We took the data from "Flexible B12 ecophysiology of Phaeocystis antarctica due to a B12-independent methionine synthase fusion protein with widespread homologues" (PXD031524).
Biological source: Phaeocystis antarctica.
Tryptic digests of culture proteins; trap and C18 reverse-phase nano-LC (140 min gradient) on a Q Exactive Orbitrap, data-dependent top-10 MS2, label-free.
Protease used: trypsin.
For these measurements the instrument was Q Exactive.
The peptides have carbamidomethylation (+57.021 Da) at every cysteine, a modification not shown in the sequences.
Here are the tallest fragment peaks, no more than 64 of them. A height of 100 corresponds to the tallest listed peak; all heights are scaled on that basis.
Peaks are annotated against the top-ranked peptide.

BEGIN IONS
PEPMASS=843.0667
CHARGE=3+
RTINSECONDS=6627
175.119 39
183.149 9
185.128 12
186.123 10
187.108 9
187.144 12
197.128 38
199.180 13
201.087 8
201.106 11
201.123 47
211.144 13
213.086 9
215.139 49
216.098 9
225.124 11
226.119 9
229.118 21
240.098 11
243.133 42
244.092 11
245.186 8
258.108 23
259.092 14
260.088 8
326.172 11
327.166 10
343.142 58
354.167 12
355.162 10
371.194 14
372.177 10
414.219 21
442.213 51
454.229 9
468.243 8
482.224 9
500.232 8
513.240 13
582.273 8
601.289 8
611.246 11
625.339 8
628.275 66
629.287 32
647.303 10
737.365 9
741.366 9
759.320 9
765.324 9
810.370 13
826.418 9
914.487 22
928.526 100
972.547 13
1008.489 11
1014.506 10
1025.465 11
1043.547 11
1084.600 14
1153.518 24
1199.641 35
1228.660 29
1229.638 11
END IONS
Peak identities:
  245.186 y2 +LI
  243.133 b2 +EI
  372.177 b3 +E
  500.232 b4 +Q
  647.303 b5 +F
  810.370 b6 +Y
  1025.465 b8 +NT
  1153.518 b9 +Q
  225.124 b2-H2O
  354.167 b3-H2O
  482.224 b4-H2O
  629.287 b5-H2O
  215.139 a2
  343.142 internal-PMN
  371.194 internal-IEQ
  442.213 internal-PMNV
  628.275 internal-PMNVAD
Plausible peptides:
1. EIEQFYNTQIEEMPMNVADLI: 90%
Molecular formula: C111H171N25O38S2; Error: +4.9 ppm; Bonds covered: 8 of 20; Observed mass: 2526.178 Da